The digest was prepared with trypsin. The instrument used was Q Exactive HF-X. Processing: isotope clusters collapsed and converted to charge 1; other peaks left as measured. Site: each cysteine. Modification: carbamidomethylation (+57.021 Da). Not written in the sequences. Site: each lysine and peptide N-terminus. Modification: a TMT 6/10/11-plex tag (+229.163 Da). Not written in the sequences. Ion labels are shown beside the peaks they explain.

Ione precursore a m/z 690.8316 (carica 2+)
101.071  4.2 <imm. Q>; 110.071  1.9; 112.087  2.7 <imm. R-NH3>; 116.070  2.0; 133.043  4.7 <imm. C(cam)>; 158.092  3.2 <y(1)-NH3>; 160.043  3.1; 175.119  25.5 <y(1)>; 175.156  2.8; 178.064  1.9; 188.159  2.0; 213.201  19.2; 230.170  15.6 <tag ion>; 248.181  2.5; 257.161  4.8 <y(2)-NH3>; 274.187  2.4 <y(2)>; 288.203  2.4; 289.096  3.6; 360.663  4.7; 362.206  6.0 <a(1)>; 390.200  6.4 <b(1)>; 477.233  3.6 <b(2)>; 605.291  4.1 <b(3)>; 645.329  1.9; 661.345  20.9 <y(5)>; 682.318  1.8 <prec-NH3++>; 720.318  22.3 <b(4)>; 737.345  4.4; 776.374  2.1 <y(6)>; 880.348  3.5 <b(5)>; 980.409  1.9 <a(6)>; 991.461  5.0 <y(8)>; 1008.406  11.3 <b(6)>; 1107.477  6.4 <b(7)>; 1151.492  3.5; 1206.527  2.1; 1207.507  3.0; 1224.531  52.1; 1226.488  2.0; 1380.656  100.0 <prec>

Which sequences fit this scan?
#1 CSQDCQVVR | 99%

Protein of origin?
Mucin-5AC (MUC5AC, P98088), residues 4812 to 4820.

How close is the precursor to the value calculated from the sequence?
m/z calculated: 690.8317. Resulting error: -0.2 ppm.

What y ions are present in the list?
y1, y2, y5, y6 and y8.

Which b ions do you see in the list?
b1, b2, b3, b4, b5, b6 and b7.